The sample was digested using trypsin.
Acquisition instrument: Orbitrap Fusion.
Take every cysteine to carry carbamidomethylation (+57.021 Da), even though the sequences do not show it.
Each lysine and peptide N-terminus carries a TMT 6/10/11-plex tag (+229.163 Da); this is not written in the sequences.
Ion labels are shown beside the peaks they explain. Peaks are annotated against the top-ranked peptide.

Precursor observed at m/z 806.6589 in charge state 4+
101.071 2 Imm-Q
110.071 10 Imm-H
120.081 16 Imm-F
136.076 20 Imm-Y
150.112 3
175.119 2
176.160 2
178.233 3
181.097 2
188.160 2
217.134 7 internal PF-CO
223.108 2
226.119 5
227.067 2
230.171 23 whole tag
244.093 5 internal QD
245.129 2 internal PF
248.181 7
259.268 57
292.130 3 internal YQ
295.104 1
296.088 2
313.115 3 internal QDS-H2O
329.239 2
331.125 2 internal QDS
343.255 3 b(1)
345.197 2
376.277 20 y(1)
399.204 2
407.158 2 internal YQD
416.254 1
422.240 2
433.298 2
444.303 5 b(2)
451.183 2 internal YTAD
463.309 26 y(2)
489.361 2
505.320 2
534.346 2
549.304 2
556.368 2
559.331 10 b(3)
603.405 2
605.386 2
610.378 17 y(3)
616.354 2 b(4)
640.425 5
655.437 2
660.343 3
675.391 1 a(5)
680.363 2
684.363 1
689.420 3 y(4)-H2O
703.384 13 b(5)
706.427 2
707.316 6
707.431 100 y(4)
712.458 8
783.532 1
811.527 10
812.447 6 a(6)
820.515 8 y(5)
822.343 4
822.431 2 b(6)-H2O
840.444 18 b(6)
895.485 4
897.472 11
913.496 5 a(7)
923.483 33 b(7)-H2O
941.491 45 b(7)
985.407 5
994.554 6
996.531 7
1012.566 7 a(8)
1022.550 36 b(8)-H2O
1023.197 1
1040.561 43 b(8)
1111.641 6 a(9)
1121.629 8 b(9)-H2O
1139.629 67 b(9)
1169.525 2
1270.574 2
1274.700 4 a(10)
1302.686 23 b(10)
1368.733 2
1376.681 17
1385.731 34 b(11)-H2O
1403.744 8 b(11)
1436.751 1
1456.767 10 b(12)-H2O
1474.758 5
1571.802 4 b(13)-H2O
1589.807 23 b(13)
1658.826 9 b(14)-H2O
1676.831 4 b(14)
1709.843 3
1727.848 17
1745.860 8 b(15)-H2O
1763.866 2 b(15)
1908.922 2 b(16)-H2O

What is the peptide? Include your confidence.
ITDGSHTVVYTADSSYQDSFIPFSK (99%)

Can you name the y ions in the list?
y1, y2, y3, y4 and y5.

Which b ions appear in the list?
b1, b2, b3, b4, b5, b6, b7, b8, b9, b10, b11, b13, b14 and b15.

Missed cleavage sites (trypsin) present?
Zero missed sites.

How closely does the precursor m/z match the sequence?
Since the calculated m/z is 806.6604, the error works out to -1.9 ppm.